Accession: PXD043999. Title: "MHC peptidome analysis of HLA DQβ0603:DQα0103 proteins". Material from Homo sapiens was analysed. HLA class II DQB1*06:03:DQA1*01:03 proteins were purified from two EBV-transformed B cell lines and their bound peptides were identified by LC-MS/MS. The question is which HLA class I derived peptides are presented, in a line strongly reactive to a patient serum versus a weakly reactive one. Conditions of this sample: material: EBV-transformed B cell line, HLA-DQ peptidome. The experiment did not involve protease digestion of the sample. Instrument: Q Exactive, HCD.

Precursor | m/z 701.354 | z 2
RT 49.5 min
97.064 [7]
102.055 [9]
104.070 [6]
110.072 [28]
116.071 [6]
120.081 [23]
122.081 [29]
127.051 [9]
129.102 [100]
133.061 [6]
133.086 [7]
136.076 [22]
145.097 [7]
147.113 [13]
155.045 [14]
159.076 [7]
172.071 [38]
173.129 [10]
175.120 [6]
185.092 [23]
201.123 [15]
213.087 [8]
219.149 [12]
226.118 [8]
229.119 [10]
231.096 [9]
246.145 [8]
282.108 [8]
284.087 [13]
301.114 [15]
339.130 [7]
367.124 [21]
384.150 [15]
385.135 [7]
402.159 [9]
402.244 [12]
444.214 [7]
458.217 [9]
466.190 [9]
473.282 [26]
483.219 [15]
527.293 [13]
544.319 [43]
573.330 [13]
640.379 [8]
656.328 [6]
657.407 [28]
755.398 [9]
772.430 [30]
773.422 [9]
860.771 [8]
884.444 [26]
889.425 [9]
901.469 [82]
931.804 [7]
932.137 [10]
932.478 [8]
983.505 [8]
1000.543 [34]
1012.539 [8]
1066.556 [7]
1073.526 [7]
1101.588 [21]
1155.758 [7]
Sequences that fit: {"GNETVEDIAARLN": "99%"}
Matched intensity: 53%
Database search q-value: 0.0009
Interpreted peaks:
mz,ion
133.061,y1 +N
246.145,y2 +L
402.244,y3 +R
473.282,y4 +A
544.319,y5 +A
657.407,y6 +I
772.430,y7 +D
901.469,y8 +E
1000.543,y9 +V
1101.588,y10 +T
172.071,b2 +GN
301.114,b3 +E
402.159,b4 +T
229.119,y2-NH3
527.293,y5-NH3
640.379,y6-NH3
755.398,y7-NH3
884.444,y8-NH3
983.505,y9-NH3
155.045,b2-NH3
284.087,b3-NH3
384.150,b4-H2O
385.135,b4-NH3
483.219,b5-H2O
173.129,int TV-CO
201.123,int TV
213.087,int ET-H2O
231.096,int ET
102.055,immonium E